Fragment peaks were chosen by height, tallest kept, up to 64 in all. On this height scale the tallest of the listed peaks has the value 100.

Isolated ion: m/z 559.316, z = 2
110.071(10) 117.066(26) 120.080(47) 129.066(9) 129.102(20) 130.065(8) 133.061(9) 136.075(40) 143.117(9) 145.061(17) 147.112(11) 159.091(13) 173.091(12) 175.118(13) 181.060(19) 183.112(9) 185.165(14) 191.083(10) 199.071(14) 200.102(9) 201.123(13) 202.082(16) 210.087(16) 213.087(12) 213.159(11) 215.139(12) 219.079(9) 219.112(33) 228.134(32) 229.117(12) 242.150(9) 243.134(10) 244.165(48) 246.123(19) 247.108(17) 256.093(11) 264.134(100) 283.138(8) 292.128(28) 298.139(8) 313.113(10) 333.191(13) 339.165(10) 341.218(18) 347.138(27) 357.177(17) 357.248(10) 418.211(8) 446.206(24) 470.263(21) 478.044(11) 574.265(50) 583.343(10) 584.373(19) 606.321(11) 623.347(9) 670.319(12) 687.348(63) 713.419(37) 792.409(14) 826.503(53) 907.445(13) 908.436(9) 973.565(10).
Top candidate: [Carbamidomethyl]-SFLELNLPK
Confidence: 0.70
Observed mass: 1116.617 Da
Interpreted peaks:
110.071(10)(n/a) 117.066(26)(a_1) 120.080(47)(immonium F) 129.066(9)(n/a) 129.102(20)(y_1-18) 130.065(8)(n/a) 133.061(9)(n/a) 136.075(40)(n/a) 143.117(9)(n/a) 145.061(17)(b_1) 147.112(11)(y_1) 159.091(13)(n/a) 173.091(12)(n/a) 175.118(13)(n/a) 181.060(19)(n/a) 183.112(9)(n/a) 185.165(14)(n/a) 191.083(10)(n/a) 199.071(14)(n/a) 200.102(9)(n/a) 201.123(13)(n/a) 202.082(16)(n/a) 210.087(16)(n/a) 213.087(12)(n/a) 213.159(11)(n/a) 215.139(12)(n/a) 219.079(9)(n/a) 219.112(33)(n/a) 228.134(32)(n/a) 229.117(12)(n/a) 242.150(9)(n/a) 243.134(10)(n/a) 244.165(48)(y_2) 246.123(19)(n/a) 247.108(17)(n/a) 256.093(11)(n/a) 264.134(100)(a_2) 283.138(8)(n/a) 292.128(28)(b_2) 298.139(8)(n/a) 313.113(10)(n/a) 333.191(13)(n/a) 339.165(10)(internal ELN-18) 341.218(18)(internal LNL) 347.138(27)(n/a) 357.177(17)(internal ELN) 357.248(10)(y_3) 418.211(8)(n/a) 446.206(24)(n/a) 470.263(21)(internal LELN) 478.044(11)(n/a) 574.265(50)(n/a) 583.343(10)(n/a) 584.373(19)(y_5) 606.321(11)(n/a) 623.347(9)(n/a) 670.319(12)(n/a) 687.348(63)(n/a) 713.419(37)(y_6) 792.409(14)(n/a) 826.503(53)(y_7) 907.445(13)(n/a) 908.436(9)(n/a) 973.565(10)(y_8).

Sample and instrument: The sample analysed here came from Arabidopsis thaliana. Recorded for this sample: genotype: PRR9:PRR9-GFP transgenic; material: seedlings; treatment: blue light 40 µmol m-2 s-1; time: 5 h blue light from ZT0 (ZT5); medium: MS medium with 3% sucrose; extract: GFP-Trap immunoprecipitation of PRR9-GFP, on-bead trypsin digest. Protein cleavage by trypsin. Fragmentation: HCD; instrument: Orbitrap Fusion Lumos.